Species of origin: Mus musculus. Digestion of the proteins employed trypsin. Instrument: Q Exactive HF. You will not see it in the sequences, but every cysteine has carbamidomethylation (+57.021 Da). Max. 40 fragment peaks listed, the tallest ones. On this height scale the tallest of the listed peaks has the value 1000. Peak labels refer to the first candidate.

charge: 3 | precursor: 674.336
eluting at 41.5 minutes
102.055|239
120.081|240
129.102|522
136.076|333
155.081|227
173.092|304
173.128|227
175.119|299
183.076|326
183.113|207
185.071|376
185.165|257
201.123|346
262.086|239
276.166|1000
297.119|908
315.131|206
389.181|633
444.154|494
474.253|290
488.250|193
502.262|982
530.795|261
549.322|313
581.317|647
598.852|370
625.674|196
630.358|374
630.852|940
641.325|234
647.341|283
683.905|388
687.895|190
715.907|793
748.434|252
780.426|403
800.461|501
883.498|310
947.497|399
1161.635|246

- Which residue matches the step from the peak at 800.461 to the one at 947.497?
  Observed difference: 147.036. Matching residue: methionine (M) with oxidation. Residue mass: 147.035.

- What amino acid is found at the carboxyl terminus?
  Arginine, symbol R.

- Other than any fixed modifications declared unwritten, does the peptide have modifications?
  Modified: yes (oxidation on M4 and oxidation on M11).

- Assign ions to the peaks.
  276.166 y2+, 502.262 y4+, 630.852 y11++, 297.119 b3-H2O+, 715.907 y13++, 581.317 y10++, 800.461 y7+, 444.154 b4-H2O+, 780.426 y14++, 947.497 y8+, 683.905 y13-CH4SO++, 630.358 y5+, 598.852 y11-CH4SO++, 201.123 internal-VT, 183.076 b2-H2O+, 549.322 y10-CH4SO++, 883.498 y8-CH4SO+, 173.092 a2+, 175.119 y1+, 474.253 y8++, 530.795 y9++, 1161.635 y10+, 262.086 internal-NM[Oxidation], 102.055 a1+, 173.128 internal-VT-CO, 183.113 internal-VT-H2O, 315.131 b3+

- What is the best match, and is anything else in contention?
  EANM[Oxidation]EGIVTIM[Oxidation]GLKPETR, probability 0.99

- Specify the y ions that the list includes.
  y1, y2, y4, y5, y7, y8, y9, y10, y11, y13 and y14.

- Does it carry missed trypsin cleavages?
  The peptide contains none.